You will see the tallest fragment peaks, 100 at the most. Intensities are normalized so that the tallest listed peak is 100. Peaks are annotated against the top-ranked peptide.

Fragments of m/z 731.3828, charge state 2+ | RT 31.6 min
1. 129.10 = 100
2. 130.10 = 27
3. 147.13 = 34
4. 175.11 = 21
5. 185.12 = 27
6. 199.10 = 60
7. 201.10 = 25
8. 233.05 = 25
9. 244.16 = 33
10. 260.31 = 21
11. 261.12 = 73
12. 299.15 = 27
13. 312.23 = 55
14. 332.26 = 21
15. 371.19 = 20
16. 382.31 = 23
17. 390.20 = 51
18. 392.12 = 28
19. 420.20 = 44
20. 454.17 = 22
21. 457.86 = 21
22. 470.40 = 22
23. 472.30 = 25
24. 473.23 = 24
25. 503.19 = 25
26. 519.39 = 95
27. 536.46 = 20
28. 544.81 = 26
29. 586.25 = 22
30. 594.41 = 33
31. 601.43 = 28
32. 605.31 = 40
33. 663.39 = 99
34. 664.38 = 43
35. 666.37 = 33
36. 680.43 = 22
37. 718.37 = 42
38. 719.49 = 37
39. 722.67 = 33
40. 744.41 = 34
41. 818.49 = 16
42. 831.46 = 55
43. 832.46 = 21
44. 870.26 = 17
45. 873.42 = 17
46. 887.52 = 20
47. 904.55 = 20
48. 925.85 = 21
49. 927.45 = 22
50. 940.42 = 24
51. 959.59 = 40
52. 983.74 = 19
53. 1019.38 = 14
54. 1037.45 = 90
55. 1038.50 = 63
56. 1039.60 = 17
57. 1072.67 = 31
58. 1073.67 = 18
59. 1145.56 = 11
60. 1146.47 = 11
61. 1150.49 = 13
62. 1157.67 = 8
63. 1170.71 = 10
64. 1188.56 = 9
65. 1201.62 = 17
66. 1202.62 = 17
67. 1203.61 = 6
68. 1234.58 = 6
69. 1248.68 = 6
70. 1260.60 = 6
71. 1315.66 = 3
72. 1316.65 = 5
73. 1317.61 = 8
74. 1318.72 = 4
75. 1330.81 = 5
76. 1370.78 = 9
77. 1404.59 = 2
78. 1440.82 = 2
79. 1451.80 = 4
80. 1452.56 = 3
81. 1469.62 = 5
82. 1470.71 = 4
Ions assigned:
147.13 → y1 +K
605.31 → y5
718.37 → y6 +L
831.46 → y7 +I
959.59 → y8 +K
1072.67 → y9 +L
1330.81 → y11 +EE
390.20 → b3 +MEE
503.19 → b4 +L
744.41 → b6 +KI
1315.66 → b11
129.10 → y1-H2O
244.16 → y2-NH3
371.19 → y3-H2O
927.45 → b8-NH3
233.05 → a2
261.12 → b2 or y2
601.43 → y10++ or b10++
1201.62 → b10 or y10
722.67 → precursor-H2O++
832.46 → y7 isotope
Call: MEELKILSEQNK, 0.99
Molecular formula: C62H108N16O22S; Error: -2.3 ppm; Explained intensity: 34%; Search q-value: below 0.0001; Protein's organism: Mus musculus; Observed mass: 1460.751 Da

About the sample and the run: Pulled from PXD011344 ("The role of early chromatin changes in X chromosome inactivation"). Sample species: Mus musculus. Conditions of this sample: strain: TX1072 female embryonic stem cell line or derived clone; material: embryonic stem cell nuclear extract; extract: anti-FLAG immunoprecipitation, on-bead digest. Proteins were cut into peptides with trypsin. Instrument: Orbitrap Fusion; fragmentation: HCD. Low-resolution MS/MS; allow 0.5 m/z on fragment masses.